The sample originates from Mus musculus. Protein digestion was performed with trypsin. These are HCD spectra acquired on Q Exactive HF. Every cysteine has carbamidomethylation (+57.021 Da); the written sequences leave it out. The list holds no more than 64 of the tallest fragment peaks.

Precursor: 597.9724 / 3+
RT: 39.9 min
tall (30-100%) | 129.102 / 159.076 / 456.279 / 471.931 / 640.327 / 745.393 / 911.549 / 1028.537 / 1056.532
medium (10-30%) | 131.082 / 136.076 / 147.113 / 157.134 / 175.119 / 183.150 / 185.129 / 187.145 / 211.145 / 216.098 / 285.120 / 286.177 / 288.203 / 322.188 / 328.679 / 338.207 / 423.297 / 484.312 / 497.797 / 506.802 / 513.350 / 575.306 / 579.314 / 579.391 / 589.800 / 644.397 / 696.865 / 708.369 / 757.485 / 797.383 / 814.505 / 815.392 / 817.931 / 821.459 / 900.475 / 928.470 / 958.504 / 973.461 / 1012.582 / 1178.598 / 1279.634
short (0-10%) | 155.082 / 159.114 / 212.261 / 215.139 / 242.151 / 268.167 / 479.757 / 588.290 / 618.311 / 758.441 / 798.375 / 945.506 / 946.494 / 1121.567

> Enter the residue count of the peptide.
16 amino acid residues.

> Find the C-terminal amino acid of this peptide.
Arginine [R].

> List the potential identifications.
TGGSPITGYHIEFKER
Match probability: 99%
Other contenders: none

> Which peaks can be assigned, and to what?
a2 131.082 | immonium Y 136.076 | b2 159.076 | y1 175.119 | b3 216.098 | b4-H2O 285.120 | y7 2+ 479.757 | y4 579.314 | y9 2+ 589.800 | y10 2+ 640.327 | y11 2+ 696.865 | y5 708.369 | y12 2+ 745.393 | y6 821.459 | y7 958.504 | y8 1121.567 | y9 1178.598 | y10 1279.634

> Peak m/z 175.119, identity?
The annotation at m/z 175.119 is y1, which stands for the last residue (R), charge 1+.

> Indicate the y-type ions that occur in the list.
y1, y4, y5, y6, y7, y8, y9, y10, y11 and y12.